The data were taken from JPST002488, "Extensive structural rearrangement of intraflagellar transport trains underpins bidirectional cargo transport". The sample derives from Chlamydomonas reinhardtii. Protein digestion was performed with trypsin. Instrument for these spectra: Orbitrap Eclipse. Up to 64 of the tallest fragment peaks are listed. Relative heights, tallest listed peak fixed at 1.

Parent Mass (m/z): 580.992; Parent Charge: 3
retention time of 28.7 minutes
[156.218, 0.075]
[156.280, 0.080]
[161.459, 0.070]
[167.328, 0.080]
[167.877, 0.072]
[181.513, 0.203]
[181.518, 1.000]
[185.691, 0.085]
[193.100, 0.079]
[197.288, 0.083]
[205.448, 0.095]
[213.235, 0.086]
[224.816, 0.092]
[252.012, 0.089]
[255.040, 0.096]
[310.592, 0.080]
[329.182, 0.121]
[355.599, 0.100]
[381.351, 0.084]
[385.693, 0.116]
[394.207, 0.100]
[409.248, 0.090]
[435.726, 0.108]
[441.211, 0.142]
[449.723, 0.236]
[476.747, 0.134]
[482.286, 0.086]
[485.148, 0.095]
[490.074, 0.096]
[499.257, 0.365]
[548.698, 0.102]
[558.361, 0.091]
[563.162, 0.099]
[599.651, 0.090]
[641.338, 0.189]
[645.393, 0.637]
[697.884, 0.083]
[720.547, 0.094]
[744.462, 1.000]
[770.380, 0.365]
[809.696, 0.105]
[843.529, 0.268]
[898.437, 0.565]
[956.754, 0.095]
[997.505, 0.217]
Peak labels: 558.361 y5; 645.393 y6 +S; 744.462 y7 +V; 843.529 y8 +V; 641.338 b5; 770.380 b6 +E; 385.693 b6^2; 898.437 b7 +Q; 449.723 b7^2; 997.505 b8 +V; 499.257 b8^2; 441.211 b7-NH3^2; 329.182 internal-SQL
Sequence: LRQENEQVVSQLVAK (prob. 90%)
Modifications: none; Molecular formula: C74H129N23O25; Theoretical neutral mass: 1739.9530 Da; Matched intensity: 52%; Bonds covered: 6 of 14; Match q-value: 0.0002; From protein: C2 NT-type domain-containing protein (CHLRE_09g392655v5, A0A2K3DEA8); Protein positions: 2096-2110; Taxon: Chlamydomonas reinhardtii; Precursor neutral mass: 1739.954 Da